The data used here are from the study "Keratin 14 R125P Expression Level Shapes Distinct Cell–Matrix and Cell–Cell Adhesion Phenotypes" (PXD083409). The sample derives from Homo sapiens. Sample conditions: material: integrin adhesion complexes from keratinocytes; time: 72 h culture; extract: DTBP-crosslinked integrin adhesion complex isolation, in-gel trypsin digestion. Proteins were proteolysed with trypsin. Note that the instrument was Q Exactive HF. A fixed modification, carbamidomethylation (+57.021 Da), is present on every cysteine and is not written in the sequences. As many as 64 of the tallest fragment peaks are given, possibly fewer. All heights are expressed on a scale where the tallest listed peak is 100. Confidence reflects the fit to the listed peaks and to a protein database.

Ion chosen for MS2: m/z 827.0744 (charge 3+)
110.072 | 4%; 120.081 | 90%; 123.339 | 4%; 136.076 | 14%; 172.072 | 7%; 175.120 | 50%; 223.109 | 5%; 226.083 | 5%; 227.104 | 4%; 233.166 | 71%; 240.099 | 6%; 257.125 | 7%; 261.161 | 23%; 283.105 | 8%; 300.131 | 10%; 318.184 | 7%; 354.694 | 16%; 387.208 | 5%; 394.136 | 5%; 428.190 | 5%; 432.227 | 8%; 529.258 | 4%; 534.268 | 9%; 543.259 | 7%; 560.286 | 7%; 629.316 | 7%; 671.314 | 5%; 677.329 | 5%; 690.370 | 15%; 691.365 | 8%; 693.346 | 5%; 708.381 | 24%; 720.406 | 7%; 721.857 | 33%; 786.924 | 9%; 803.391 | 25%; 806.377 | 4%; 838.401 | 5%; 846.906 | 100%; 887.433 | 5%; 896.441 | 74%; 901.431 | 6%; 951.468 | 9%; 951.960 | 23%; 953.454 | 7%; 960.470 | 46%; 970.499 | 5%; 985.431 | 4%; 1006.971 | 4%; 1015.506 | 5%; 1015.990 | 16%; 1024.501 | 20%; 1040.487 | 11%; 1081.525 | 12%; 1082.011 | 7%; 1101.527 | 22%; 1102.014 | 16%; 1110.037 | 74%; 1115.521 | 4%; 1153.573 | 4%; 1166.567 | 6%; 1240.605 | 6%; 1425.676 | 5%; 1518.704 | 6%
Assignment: FLGNQQVSYGQSLSFDYRVDR
Confidence: firm, 99%
Modifications: none; Chemical formula: C110H163N31O35; Matched intensity: 87%; Backbone bonds with an ion: 14 of 20; Protein match: Laminin subunit gamma-2 (LAMC2, Q13753); Observed mass: 2478.201 Da
Peaks accounted for: y1 (175.12), y5 (708.38), y5²⁺ (354.69), y8²⁺ (529.26), y10²⁺ (629.32), y11²⁺ (693.35), y12²⁺ (721.86), y13²⁺ (803.39), y14²⁺ (846.91), y15²⁺ (896.44), y16²⁺ (960.47), y17²⁺ (1024.50), y18²⁺ (1081.53), y19²⁺ (1110.04), y20²⁺ (1166.57), b2 (261.16), b3 (318.18), b4 (432.23), b5 (560.29), y5-H2O (690.37), y6-NH3 (806.38), y7-NH3 (953.45), y8-NH3 (1040.49), y9-NH3 (1153.57), y10-NH3 (1240.61), y12-NH3 (1425.68), y14-NH3²⁺ (838.40), y15-H2O²⁺ (887.43), y16-H2O²⁺ (951.47), y16-NH3²⁺ (951.96), y17-NH3²⁺ (1015.99), y19-NH3²⁺ (1101.53), b5-NH3 (543.26), b6-NH3 (671.31), a2 (233.17), int. GN (172.07), int. QQ (257.13), int. GNQ (300.13), int. GNQQ (428.19), int. DYRV (534.27), F immonium (120.08), Y immonium (136.08)